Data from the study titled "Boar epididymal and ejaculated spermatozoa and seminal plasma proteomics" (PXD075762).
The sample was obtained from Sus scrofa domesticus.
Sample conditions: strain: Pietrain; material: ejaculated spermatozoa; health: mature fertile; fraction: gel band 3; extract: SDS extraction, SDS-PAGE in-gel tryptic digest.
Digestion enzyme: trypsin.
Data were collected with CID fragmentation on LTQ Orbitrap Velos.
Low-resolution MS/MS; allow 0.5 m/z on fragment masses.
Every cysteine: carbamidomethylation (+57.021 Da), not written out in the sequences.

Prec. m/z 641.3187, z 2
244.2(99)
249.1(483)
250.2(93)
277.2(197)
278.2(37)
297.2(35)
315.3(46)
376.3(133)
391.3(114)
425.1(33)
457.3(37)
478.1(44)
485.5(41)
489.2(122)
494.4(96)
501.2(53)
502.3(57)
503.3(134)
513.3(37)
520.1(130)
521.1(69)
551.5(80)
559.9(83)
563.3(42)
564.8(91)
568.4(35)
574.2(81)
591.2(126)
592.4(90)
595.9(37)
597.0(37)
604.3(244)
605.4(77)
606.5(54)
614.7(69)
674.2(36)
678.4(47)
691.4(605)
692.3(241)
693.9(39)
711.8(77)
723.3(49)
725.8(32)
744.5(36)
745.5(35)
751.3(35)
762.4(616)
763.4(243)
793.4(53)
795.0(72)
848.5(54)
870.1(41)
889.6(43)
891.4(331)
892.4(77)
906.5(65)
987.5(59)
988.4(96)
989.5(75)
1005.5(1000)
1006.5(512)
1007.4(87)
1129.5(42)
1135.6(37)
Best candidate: YINEASDLTQK (0.99)
PTMs: none
Elemental formula: C55H88N14O21
Calculated monoisotopic mass: 1280.6248 Da
Precursor mass error: -1.6 ppm
Intensity explained: 77%
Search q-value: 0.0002
Order taken from the database: T9-Q10
Assignments:
a2	249.1
b2	277.2
y3	376.3
b3	391.3
y4	489.2
y9-H2O 2+	494.4
b4-H2O	502.3
b4-NH3 or y9 2+	503.3
b4	520.1
y10 2+	559.9
a5	563.3
b5-NH3	574.2
b5	591.2
y5	604.3
y5 isotope	605.4
b6	678.4
y6	691.4
y6 isotope	692.3
y7-H2O	744.5
y7	762.4
y7 isotope	763.4
b7	793.4
y8	891.4
y8 isotope	892.4
b8	906.5
y9-H2O	987.5
y9-NH3	988.4
y9	1005.5
y9 isotope	1006.5
b10	1135.6